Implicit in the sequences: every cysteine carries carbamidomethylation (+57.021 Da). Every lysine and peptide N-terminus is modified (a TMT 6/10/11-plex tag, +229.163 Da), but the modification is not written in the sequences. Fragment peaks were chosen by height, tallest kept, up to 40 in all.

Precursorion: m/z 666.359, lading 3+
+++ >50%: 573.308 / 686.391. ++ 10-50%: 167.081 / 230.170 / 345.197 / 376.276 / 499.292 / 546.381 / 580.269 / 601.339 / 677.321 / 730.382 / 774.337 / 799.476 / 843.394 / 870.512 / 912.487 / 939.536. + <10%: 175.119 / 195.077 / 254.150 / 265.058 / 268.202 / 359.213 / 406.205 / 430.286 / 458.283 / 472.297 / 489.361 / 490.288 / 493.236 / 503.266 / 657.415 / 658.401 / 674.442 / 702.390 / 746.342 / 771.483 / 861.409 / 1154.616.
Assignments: 376.276 y1 +K, 489.361 y2 +I, 546.381 y3 +G, 674.442 y4 +Q, 359.213 b1 +E, 472.297 b2 +L, 601.339 b3 +E, 730.382 b4 +E, 657.415 y4-NH3, 912.487 b6-H3PO4, 702.390 a4, 230.170 intact tag
Possible sequences:
  ELEELS(ph)LEAQGIK, secure, 99%
Chemical formula: C79[13C]8H148N17[15N]2O31P; Monoisotopic mass: 1996.0535 Da; Explained intensity: 25%; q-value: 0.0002; Protein match: Eukaryotic translation initiation factor 5B (EIF5B, O60841); Residues: 61-73; Species: Homo sapiens; Residues the ladder does not order: L5-A9

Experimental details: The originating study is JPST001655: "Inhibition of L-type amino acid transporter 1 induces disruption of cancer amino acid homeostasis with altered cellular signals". The sample under study is from Homo sapiens. Experimental condition: material: biliary tract cancer cells; strain: KKU-100; time: 30 min; extract: Fe(III)-IMAC phosphopeptide enrichment. enzyme=trypsin. Instrument used: Q Exactive.